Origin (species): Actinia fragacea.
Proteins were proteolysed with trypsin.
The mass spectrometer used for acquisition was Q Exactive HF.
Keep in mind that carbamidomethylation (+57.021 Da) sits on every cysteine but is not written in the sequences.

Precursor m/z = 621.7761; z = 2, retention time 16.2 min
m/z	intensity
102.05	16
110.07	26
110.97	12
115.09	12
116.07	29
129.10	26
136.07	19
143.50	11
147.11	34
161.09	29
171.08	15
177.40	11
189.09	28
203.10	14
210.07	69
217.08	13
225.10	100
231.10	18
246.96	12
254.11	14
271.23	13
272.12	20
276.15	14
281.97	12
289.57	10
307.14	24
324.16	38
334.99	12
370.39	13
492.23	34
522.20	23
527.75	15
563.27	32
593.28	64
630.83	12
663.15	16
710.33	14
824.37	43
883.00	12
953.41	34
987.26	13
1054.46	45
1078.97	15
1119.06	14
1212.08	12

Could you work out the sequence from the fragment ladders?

Precursor at m/z 621.7761 and 2+, hence neutral mass 1241.538 Da.

From the C-terminus, the y series, with water plus one proton (19.018) as its origin:
y1 147.11: +128.09 = K
y2 276.15: +129.04 = E
y4 492.23: +216.08 = possibly D + T, or E + S
y5 563.27: +71.04 = A
y6 710.33: +147.06 = F
y7 824.37: +114.04 = N
y8 953.41: +129.04 = E
y9 1054.46: +101.05 = T
MH+ minus the last y ion: 188.08 = possibly S + T

The steps fix <188.08>TENFA<216.08>EK, where a mass stands for residues that they leave open.

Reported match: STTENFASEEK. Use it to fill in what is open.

- ST: calculated 188.080, observed 188.08
- SE: calculated 216.075, observed 216.08
Its calculated mass is 1241.541 Da, and the precursor gives 1241.538.

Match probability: 99%
Interpreted peaks: 102.05 = E immonium | 129.10 = y1-H2O | 147.11 = y1 | 161.09 = a2 | 171.08 = b2-H2O | 189.09 = b2 | 272.12 = b3-H2O | 276.15 = y2 | 492.23 = y4 | 563.27 = y5 | 710.33 = y6 | 824.37 = y7 | 953.41 = y8 | 1054.46 = y9